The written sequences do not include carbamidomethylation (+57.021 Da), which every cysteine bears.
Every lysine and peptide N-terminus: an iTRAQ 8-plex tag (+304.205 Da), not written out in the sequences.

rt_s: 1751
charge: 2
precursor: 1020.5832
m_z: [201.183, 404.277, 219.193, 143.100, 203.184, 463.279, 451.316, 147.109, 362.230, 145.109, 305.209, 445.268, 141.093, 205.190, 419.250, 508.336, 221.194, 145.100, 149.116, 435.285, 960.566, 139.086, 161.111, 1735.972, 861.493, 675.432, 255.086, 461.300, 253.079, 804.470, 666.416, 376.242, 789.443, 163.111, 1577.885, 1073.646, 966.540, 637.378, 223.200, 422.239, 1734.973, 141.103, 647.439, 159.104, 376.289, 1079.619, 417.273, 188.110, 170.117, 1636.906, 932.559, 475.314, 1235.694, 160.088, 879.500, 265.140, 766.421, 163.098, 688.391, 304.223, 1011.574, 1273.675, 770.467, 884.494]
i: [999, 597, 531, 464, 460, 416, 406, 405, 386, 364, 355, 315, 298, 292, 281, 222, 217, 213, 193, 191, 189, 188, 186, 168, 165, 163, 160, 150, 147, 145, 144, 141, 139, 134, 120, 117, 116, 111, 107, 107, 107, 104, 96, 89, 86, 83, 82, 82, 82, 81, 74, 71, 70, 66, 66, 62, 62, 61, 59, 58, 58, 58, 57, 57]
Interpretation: GTPPLNTEFLSQK
Estimated confidence: probable
Explained intensity: 22%
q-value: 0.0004
Measured neutral mass: 2039.152 Da
Ions assigned: 305.209 = whole tag, 362.230 = b1, 435.285 = a2, 445.268 = b2-H2O, 451.316 = y1, 463.279 = b2, 666.416 = y3, 770.467 = b5, 789.443 = y11(2+), 884.494 = b6, 1011.574 = p-H2O(2+), 1577.885 = y11

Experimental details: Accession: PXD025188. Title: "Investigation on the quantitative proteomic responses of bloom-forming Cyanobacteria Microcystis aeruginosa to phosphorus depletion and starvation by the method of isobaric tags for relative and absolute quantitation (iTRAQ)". Origin (species): Microcystis aeruginosa. Experimental condition: strain: FACHB-905; material: cells; medium: BG-11 with varied phosphorus; time: 7 days; mixed conditions: phosphorus 5.4 mg/L (2 replicates), 0.054 mg/L (3 replicates), 0 mg/L (3 replicates); fraction: SCX fraction 5. Digestion: trypsin. Fragmentation: HCD; instrument: Q Exactive HF.